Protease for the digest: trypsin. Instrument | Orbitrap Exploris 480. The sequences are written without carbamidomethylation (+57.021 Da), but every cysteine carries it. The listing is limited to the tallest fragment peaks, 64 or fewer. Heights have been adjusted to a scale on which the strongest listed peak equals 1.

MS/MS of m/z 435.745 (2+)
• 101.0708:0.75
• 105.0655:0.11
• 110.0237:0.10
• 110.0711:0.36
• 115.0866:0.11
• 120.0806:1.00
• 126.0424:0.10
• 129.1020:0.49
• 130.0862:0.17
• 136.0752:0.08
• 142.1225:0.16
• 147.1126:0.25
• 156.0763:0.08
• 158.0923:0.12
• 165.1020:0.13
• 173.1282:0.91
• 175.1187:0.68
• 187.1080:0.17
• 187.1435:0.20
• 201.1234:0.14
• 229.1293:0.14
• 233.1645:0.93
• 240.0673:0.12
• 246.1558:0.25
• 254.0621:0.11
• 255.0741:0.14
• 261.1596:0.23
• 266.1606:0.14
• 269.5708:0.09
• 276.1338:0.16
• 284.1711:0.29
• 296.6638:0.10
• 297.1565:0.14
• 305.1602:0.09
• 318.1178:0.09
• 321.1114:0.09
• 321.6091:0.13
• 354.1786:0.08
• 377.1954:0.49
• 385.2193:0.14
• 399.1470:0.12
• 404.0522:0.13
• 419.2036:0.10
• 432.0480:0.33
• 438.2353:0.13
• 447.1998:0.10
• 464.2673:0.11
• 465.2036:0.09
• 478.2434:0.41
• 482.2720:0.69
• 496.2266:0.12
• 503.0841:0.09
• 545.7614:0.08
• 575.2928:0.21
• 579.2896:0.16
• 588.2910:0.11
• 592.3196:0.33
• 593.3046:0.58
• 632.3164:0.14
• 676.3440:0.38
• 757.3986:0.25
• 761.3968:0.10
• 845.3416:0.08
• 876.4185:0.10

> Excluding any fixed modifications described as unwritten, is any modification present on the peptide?
None.

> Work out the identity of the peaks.
101.0708 Imm-Q, 110.0711 Imm-H, 120.0806 Imm-F, 129.1020 y1-H2O, 130.0862 y1-NH3, 147.1126 y1, 233.1645 a2, 261.1596 b2, 266.1606 y2-H2O, 284.1711 y2, 296.6638 y5-H2O++, 297.1565 y5-NH3++, 354.1786 b6-NH3++, 385.2193 y3, 482.2720 y4, 592.3196 y5-H2O, 593.3046 y5-NH3, 757.3986 y6

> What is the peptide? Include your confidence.
LFQPTHK (almost certain)